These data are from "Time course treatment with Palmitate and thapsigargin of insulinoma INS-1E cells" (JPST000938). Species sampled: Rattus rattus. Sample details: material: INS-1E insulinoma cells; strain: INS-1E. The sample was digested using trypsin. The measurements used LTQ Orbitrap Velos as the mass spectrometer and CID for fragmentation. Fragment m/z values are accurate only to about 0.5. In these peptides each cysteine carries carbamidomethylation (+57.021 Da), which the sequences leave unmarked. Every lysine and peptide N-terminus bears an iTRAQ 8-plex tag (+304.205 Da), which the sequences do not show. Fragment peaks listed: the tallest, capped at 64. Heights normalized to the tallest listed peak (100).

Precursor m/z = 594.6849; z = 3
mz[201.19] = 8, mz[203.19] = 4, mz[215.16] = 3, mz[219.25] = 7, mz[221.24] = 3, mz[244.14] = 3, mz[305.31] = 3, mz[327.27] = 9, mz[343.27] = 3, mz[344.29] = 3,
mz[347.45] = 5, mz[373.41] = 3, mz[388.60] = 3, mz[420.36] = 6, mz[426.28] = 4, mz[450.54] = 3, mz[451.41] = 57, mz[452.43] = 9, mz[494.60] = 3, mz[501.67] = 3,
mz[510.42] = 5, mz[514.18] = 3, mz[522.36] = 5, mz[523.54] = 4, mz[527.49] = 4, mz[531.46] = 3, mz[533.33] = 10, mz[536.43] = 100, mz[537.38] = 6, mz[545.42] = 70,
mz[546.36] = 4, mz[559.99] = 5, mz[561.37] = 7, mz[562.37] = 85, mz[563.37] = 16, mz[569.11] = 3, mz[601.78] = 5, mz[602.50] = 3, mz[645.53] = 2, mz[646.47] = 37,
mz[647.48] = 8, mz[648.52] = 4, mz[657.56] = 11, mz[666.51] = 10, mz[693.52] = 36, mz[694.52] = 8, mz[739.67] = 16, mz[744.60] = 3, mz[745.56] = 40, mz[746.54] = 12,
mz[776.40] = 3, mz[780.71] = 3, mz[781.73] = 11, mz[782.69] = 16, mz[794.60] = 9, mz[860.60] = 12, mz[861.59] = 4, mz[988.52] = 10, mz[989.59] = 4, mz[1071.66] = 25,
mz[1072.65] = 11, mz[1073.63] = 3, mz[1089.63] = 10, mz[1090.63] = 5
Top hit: DLIVDQTIEK
Est. probability: 50%
Next best: DLLVDQTIEK [50%]
Neutral mass: 1781.033 Da
Fragment ions for the leading candidate: b(1) = 420.36, y(1) = 451.41, y(1) isotope = 452.43, b(2) = 533.33, b(7)-H2O^2+ = 536.43, b(7)^2+ = 545.42, y(2)-H2O = 562.37, y(7)^2+ = 569.11, b(3) = 646.47, b(3) isotope = 647.48, b(9)-H2O^2+ = 657.56, b(9)^2+ = 666.51, y(3) = 693.52, y(3) isotope = 694.52, b(4) = 745.56, b(4) isotope = 746.54, y(4) = 794.60, b(5) = 860.60, b(5) isotope = 861.59, b(6) = 988.52, b(6) isotope = 989.59, b(7)-H2O = 1071.66, b(7)-H2O isotope = 1072.65, b(7) = 1089.63, b(7) isotope = 1090.63